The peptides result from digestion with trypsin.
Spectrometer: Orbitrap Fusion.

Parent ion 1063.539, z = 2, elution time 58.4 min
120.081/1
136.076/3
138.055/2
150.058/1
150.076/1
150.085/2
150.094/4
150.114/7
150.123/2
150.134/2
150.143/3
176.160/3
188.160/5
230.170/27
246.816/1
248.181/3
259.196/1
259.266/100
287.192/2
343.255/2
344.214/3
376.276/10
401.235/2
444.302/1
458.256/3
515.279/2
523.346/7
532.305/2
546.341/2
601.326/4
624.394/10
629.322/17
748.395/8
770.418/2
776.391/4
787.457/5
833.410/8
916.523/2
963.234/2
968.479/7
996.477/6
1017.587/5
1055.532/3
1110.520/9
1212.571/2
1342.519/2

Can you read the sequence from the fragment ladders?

A neutral mass of 2125.063 Da follows from the precursor at m/z 1063.539 with charge 2+.

y series, reading in from the C-terminus, initial value water plus a proton (19.018):
y1 376.276: +357.258 = K(+229.16)
y2 523.346: +147.070 = F
y3 624.394: +101.048 = T
y4 787.457: +163.063 = Y
MH+ - last y ion: 1338.61 = an unresolved gap

Reading from the N-terminal end, the b series starts at a proton (1.007):
b1 287.192: +286.185 = G with the terminal +229.16
b2 344.214: +57.022 = G
b3 401.235: +57.021 = G
b4 458.256: +57.021 = G
b5 515.279: +57.023 = G
b6 629.322: +114.043 = N
b7 776.391: +147.069 = F
b8 833.410: +57.019 = G
b9 996.477: +163.067 = Y
b10 1110.520: +114.043 = N

Across the two ladders, b 1110.520 to the complement of y 787.457: 229.10 = maybe Q + T; order not shown

What the steps support is [TMT6plex]-GGGGGNFGYN<gap 229.10>YTFK[TMT6plex]; they leave the rest open.

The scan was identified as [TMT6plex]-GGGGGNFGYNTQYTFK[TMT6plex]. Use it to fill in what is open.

TQ accounts for the 229.10 gap (calc. 229.106).
Peptide mass: 2125.063 Da (calculated).

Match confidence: very strong
Fragment ions:
* 120.081 = immonium F
* 136.076 = immonium Y
* 230.170 = intact tag
* 259.196 = a1
* 287.192 = b1
* 344.214 = b2
* 376.276 = y1
* 401.235 = b3
* 458.256 = b4
* 515.279 = b5
* 523.346 = y2
* 601.326 = a6
* 624.394 = y3
* 629.322 = b6
* 748.395 = a7
* 776.391 = b7
* 787.457 = y4
* 833.410 = b8
* 968.479 = a9
* 996.477 = b9
* 1110.520 = b10